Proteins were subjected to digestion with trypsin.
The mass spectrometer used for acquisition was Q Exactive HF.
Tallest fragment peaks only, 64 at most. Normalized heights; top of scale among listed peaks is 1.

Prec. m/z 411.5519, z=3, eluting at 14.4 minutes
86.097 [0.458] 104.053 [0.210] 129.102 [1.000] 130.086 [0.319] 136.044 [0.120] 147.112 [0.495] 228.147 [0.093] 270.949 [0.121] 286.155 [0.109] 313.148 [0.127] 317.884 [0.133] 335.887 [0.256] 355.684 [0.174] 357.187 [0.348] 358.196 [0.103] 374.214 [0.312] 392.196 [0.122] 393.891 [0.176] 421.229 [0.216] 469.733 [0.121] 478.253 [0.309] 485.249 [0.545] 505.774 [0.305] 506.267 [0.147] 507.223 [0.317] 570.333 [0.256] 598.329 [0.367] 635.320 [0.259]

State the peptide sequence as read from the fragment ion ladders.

With m/z 411.5519 and charge 3+, the precursor has a neutral mass of 1231.634 Da.

y ladder as read from the C-terminus, with water plus a proton (19.018) as the base:
y1 147.112: +128.094 = K
y3 392.196: +245.084 = a mass that would fit M + N
y4 507.223: +115.027 = D
y5 635.320: +128.097 = K
Intact peptide (MH+) less the final y ion: 597.32 = a gap of unknown composition

b fragments, read from the N-terminus, starting with one proton (1.007):
b2 228.147: +227.140 = a mass that would fit A + R, or L/I + N, or Q + V
b3 357.187: +129.040 = E
b4 485.249: +128.062 = Q
b5 598.329: +113.080 = L/I

That gives <gap 227.140>EQLKD<gap 245.084>K; these steps do not settle the rest. L stands for leucine or isoleucine, which have the same mass.

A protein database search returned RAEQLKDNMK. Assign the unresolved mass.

Gap 227.140 -> RA (227.138)
Gap 245.084 -> NM (245.083)
Total: 1231.634 Da calculated, 1231.634 Da from the precursor.

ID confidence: 0.99
Peak assignments: imm L/I at 86.10 | imm M at 104.05 | y(1)-H2O at 129.10 | y(1)-NH3 at 130.09 | y(1) at 147.11 | b(2) at 228.15 | b(3) at 357.19 | y(3) at 392.20 | b(7) 2+ at 421.23 | b(8)-NH3 2+ at 469.73 | b(8) 2+ at 478.25 | b(4) at 485.25 | y(4) at 507.22 | a(5) at 570.33 | b(5) at 598.33 | y(5) at 635.32